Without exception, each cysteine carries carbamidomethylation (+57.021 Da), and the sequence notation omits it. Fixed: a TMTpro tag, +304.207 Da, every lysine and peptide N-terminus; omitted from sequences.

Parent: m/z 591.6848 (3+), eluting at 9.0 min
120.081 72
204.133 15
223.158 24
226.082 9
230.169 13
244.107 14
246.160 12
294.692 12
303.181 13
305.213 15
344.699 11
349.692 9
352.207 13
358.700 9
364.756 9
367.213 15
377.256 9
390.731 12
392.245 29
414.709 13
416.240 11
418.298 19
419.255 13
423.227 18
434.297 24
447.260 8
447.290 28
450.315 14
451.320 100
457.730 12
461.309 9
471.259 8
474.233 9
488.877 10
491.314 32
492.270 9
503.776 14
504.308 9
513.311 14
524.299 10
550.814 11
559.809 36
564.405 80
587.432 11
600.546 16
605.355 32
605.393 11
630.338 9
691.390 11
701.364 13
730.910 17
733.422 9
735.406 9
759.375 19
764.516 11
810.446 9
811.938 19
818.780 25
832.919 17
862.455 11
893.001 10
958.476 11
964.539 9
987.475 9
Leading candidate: SVNQEFSLIK
Certainty: 99%
Not ruled out: -
Mods: only the fixed ones
Theoretical neutral mass: 1772.0329 Da
Error: -0.2 ppm
Intensity explained: 40%
Bonds covered: 8 of 9
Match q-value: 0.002
Measured neutral mass: 1772.033 Da
Termini: one end was not made by the enzyme
Labelled peaks: 120.081 imm. F, 305.213 whole tag, 392.245 b1, 434.297 y1-NH3, 447.290 y5-H2O^2+, 451.320 y1, 491.314 b2, 564.405 y2, 605.355 b3, 733.422 b4, 764.516 y4, 862.455 b5

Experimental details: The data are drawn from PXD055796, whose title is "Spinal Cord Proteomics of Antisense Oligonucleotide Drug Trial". Organism: Homo sapiens. Sample details: run type: fraction series; material: spinal cord tissue; extract: high-pH reversed-phase peptide fraction; fraction: 05. Digestion of the proteins employed trypsin. Peptides were fragmented with HCD and the spectra were recorded on Orbitrap Astral.